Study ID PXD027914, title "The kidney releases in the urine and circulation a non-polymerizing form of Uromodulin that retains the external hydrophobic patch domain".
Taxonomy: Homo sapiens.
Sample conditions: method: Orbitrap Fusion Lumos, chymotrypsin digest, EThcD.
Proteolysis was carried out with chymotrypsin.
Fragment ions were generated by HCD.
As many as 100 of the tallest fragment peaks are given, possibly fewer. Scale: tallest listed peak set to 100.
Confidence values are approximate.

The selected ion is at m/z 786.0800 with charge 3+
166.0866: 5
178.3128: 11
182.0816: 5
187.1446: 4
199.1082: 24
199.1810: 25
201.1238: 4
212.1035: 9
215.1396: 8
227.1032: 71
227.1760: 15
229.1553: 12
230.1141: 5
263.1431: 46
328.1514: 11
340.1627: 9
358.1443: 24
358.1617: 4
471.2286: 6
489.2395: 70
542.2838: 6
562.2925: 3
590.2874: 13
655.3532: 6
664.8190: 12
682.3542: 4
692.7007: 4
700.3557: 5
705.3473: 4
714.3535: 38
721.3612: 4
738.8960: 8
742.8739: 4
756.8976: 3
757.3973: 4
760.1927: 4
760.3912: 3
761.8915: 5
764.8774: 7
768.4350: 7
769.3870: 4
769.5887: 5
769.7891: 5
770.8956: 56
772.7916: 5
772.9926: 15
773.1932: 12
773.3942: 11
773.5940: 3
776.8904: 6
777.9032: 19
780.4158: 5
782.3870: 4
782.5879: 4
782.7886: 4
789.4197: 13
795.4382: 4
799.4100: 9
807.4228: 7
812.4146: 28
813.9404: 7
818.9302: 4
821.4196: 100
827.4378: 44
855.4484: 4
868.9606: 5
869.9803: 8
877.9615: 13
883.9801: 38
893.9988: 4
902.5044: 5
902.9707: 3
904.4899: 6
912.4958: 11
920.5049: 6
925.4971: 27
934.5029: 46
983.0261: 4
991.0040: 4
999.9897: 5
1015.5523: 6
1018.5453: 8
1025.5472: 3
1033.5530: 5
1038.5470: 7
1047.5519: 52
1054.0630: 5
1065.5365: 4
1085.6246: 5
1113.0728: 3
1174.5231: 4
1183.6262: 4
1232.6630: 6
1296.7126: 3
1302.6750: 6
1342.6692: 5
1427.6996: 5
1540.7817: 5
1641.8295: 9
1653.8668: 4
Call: ILPNQGKM(ox)REIEEVLTPEML, 0.99
Mods: oxidation on M8
Formula: C102H174N26O33S2
Calculated monoisotopic mass: 2355.2178 Da
Precursor error: +0.2 ppm
Matched intensity: 40%
Bond coverage: 10 of 19
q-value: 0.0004
Source protein: Kallistatin (SERPINA4, P29622)
Protein's organism: Homo sapiens
Measured neutral mass: 2355.218 Da
Annotation: a2 = 199.1810, b2 = 227.1760, y2 = 263.1431, internal-TPE = 328.1514, internal-PNQ = 340.1627, internal-PEM = 358.1443, internal-EEV = 358.1617, y4-H2O = 471.2286, y4 = 489.2395, y5 = 590.2874, y12-NH3²⁺ = 721.3612, b13-NH3²⁺ = 769.3870, b13²⁺ = 777.9032, b14-NH3²⁺ = 818.9302, b14²⁺ = 827.4378, b15²⁺ = 883.9801, b16-H2O²⁺ = 925.4971, b16²⁺ = 934.5029, b17²⁺ = 983.0261, b18-H2O²⁺ = 1038.5470, b18²⁺ = 1047.5519, y18²⁺ = 1065.5365, b19²⁺ = 1113.0728, b10 = 1183.6262, b11 = 1296.7126, b14 = 1653.8668